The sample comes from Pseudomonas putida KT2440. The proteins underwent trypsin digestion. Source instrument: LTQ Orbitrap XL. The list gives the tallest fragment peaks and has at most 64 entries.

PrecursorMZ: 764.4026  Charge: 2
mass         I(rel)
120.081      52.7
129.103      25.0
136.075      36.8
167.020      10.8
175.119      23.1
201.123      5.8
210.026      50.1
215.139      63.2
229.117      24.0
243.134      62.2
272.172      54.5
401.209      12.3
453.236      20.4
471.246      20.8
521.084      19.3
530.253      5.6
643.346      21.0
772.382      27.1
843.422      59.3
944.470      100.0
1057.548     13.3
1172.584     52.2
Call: ELLDLTAEIEEPR
Estimated confidence: highly likely
Calculated mass: 1526.7828 Da | Bond coverage: 10 of 12 | Measured neutral mass: 1526.791 Da | Order not shown by the fragments: E1-L2
Peak identities:
175.119,y1
201.123,int LD-28
215.139,a2
229.117,int LD
243.134,b2
272.172,y2
453.236,b4-18
471.246,b4
530.253,y4
643.346,y5
772.382,y6
843.422,y7
944.470,y8
1057.548,y9
1172.584,y10